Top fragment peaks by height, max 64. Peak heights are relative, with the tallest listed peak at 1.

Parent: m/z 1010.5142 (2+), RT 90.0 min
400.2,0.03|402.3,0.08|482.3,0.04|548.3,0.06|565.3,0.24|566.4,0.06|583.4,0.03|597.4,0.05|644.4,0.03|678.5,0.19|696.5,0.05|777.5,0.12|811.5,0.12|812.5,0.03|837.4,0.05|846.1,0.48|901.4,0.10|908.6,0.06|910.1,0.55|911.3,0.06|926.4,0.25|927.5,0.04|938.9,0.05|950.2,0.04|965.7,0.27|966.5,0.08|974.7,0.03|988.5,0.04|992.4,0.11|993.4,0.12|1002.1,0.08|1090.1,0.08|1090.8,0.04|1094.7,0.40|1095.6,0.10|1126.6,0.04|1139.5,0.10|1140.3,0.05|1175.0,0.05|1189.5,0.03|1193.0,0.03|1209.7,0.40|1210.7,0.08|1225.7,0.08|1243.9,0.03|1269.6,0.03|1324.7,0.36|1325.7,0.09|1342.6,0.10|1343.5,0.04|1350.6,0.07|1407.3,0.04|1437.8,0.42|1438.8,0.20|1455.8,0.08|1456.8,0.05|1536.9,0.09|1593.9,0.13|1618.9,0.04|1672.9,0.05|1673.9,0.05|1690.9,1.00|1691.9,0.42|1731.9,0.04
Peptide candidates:
1. SNKPGVLDDEGMVLYLNR [fair, 70%]
2. SNKPGVIDDEGMVLYLNR [speculative, 30%]
The I/L forms fit the peaks equally well.
Fragment annotation for the leading candidate:
- y3 +LNR, 402.3
- y6 +VLY, 777.5
- y8 +GM, 965.7
- y9 +E, 1094.7
- y10 +D, 1209.7
- y11 +D, 1324.7
- y12 +L, 1437.8
- y13 +V, 1536.9
- y14 +G, 1593.9
- y15 +P, 1690.9
- y15(2+), 846.1
- y16(2+) +K, 910.1
- b6, 583.4
- b7 +L, 696.5
- b8 +D, 811.5
- b9 +D, 926.4
- b13, 1342.6
- b14 +L, 1455.8
- b15 +Y, 1618.9
- b16 +L, 1731.9
- y15-H2O, 1672.9
- y15-NH3, 1673.9
- b12-H2O, 1225.7
- y4 or b6-H2O, 565.3
- y5 or b7-H2O, 678.5
- b8 iso1, 812.5
- b9 iso1, 927.5
- y8 iso1, 966.5
- y9 iso1, 1095.6
- y10 iso1, 1210.7
- y11 iso1, 1325.7
- b13 iso1, 1343.5
- b14 iso1, 1456.8
- y15 iso1, 1691.9

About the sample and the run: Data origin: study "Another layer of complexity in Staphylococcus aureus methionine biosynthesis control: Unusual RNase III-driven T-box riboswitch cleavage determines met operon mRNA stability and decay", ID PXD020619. The sample was obtained from Staphylococcus aureus subsp. aureus str. Newman. Conditions of this sample: strain: Newman; material: cells; medium: chemically defined medium without methionine; treatment: methionine addition after methionine deprivation; dose: 10 mM methionine; time: 240 min after methionine addition; method: Orbitrap Elite, label-free. Proteins were subjected to digestion with trypsin. Fragmentation by CID. Fragment masses are of low resolution, good to about 0.5 m/z.